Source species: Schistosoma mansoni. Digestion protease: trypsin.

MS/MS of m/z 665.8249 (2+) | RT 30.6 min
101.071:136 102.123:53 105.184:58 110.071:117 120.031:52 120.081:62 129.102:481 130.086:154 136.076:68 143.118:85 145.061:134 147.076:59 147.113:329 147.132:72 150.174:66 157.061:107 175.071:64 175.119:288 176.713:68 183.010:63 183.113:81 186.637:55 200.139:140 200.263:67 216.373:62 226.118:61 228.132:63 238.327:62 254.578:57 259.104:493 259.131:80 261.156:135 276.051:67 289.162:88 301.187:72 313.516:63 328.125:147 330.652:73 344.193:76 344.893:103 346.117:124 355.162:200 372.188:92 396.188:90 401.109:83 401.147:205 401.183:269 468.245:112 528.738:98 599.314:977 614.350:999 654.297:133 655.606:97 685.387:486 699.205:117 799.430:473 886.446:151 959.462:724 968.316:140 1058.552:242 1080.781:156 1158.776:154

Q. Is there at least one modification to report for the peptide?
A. Yes (carbamidomethylation on C5).

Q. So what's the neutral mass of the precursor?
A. In daltons, 1329.635, from (m/z − 1.00728) × 2.

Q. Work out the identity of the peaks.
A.
ion	m/z
y1	147.113
y5	614.350
y6	685.387
y7	799.430
y8	959.462
b2	145.061
b3	259.104
b4	372.188
y1-H2O	129.102
y1-NH3	130.086
b4-NH3	355.162
a4	344.193
internal C[Carbamidomethyl]NA	346.117
internal PEQL	468.245
imm Q	101.071

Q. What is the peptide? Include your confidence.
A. SGNIC[Carbamidomethyl]NAPEQLK
Match confidence: 99%

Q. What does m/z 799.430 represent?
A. The ion observed at m/z 799.430 is y7. It represents the last 7 residues (NAPEQLK), charge 1+.

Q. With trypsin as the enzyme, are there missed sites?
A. None were missed.